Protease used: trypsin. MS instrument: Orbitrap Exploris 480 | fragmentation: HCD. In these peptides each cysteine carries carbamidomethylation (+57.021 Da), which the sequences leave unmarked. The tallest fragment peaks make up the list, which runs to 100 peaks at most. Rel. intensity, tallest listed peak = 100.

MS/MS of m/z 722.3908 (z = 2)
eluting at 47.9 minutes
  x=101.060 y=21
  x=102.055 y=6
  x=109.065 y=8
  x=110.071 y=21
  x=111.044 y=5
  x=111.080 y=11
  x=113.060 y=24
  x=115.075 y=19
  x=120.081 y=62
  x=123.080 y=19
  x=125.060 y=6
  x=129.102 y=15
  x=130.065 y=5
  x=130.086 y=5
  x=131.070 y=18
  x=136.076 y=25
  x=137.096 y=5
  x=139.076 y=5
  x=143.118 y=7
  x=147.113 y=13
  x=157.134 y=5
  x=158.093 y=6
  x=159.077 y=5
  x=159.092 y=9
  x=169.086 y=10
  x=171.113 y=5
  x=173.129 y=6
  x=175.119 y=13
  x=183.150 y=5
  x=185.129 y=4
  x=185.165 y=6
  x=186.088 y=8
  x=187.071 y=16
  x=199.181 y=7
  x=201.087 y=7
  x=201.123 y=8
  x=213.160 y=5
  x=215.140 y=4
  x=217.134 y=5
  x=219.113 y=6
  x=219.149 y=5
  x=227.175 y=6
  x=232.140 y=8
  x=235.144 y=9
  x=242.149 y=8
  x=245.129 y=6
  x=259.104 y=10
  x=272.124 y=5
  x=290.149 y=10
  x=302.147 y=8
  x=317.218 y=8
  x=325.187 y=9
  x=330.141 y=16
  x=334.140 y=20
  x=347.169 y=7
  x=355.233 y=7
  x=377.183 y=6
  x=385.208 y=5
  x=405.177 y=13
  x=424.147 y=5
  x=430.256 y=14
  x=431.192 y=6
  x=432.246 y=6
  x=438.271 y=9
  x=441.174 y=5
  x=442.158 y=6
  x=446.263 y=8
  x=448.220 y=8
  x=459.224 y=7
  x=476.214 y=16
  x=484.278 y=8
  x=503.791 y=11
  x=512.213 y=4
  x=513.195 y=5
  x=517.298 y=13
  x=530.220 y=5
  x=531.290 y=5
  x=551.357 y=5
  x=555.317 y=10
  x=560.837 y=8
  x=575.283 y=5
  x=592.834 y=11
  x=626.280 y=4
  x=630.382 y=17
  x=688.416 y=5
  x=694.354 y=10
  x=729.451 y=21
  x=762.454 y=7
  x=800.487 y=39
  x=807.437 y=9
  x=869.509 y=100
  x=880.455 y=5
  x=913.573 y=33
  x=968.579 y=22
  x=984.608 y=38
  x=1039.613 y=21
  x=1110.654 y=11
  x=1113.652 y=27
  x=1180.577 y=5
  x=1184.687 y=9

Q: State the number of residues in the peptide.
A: A total of 14 residues.

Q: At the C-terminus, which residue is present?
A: K (lysine).

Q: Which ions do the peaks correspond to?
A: {"147.113": "y1", "432.246": "y4", "869.509": "y8", "968.579": "y9", "1039.613": "y10", "1110.654": "y11", "187.071": "b2", "334.140": "b3", "405.177": "b4", "476.214": "b5", "575.283": "b6", "129.102": "y1-H2O", "130.086": "y1-NH3", "159.077": "a2", "377.183": "a4", "448.220": "a5", "242.149": "int AAV", "290.149": "int FAA", "325.187": "int PLN", "438.271": "int PLNI", "551.357": "int PLNIL", "120.081": "immonium F"}

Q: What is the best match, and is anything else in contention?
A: GQ(+0.98)FAAVPLNILGDK
Confidence: good, 90%
Other candidates: n/a

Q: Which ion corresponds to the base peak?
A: The identity of the m/z 869.509 peak is y8: the last 8 residues (PLNILGDK), charge 1+.

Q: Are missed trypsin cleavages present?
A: It has none.

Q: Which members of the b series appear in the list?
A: b2, b3, b4, b5 and b6.

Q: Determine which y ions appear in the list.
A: y1, y4, y8, y9, y10 and y11.